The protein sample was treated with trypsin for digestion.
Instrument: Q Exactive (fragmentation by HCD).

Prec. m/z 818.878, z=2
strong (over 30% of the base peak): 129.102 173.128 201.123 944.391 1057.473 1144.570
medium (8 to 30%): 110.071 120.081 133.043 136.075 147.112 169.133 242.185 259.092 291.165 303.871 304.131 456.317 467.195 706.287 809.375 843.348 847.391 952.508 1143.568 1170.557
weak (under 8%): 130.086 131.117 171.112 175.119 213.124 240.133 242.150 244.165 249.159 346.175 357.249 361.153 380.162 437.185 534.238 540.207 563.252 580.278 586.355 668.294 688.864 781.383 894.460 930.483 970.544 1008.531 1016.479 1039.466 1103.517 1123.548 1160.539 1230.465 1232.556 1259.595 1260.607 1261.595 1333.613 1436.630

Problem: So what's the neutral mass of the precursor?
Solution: 1635.741 Da, from (m/z − 1.00728) × 2.

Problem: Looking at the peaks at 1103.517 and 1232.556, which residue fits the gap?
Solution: A gap of 129.039 fits glutamate (E), residue mass 129.043.

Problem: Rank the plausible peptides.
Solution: SLCYIITHGDEKEE
Reliability: 0.99

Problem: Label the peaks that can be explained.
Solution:
110.071,immonium H
136.075,immonium Y
173.128,a2
201.123,b2
259.092,y2-H2O
304.131,b3
380.162,LCY internal
467.195,b4
534.238,y4
580.278,b5
706.287,y6
843.348,y7
944.391,y8
1039.466,y9-H2O
1057.473,y9
1103.517,b10
1170.557,y10
1232.556,b11
1333.613,y11
1436.630,y12

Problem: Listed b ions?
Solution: b2, b3, b4, b5, b10 and b11.

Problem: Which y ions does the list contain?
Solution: y4, y6, y7, y8, y9, y10, y11 and y12.